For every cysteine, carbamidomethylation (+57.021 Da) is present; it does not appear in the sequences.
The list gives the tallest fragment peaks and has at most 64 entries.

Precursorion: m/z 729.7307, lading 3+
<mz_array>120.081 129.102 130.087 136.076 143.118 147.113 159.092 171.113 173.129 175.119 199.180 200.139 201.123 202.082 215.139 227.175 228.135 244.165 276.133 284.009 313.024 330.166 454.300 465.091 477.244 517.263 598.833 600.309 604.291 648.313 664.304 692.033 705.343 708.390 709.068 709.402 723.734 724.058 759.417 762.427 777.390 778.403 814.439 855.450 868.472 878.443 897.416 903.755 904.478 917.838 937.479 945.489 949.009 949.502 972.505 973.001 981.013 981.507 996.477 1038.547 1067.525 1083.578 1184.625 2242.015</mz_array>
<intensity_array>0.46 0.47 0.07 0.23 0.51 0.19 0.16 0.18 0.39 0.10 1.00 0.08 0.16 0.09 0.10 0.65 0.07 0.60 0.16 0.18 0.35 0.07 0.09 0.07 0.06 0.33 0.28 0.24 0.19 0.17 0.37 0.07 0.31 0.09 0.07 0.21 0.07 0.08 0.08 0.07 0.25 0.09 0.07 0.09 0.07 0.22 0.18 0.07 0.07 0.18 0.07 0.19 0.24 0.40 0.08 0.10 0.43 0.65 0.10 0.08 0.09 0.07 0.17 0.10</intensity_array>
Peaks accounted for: y1 +K = 147.113 | y6 = 664.304 | y7 +I = 777.390 | y8 +T = 878.443 | y17^2 = 945.489 | y18^2 +A = 981.013 | y19^3 +L = 692.033 | b2 +LL = 227.175 | b5 +AGV = 454.300 | b11^2 = 598.833 | y1-18 = 129.102 | y1-17 = 130.087 | y6-64 = 600.309 | y8-64 = 814.439 | y18-64^2 = 949.009 | y18-17^2 = 972.505 | a2 = 199.180 | precursor-18^3 = 723.734 | precursor-17^3 = 724.058 | int(AGV) = 228.135 | int(DLT) = 330.166 | y18-17^2 isotope = 973.001 | y18^2 isotope = 981.507
Top candidate: LLAGVDRLDKDLTIGQM(+15.99)QGK, 90%
Elemental formula: C93H163N27O31S | Theoretical neutral mass: 2186.1729 Da | Mass error: -1.2 ppm | Matched intensity: 45% | Bonds covered: 9 of 19 | Protein match: Protein phosphatase methylesterase 1 (PPME1, Q9Y570) | Location: 319-338 | Species: Homo sapiens | Neutral mass: 2186.170 Da

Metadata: In terms of species, the sample is from Homo sapiens. Frag. method: HCD.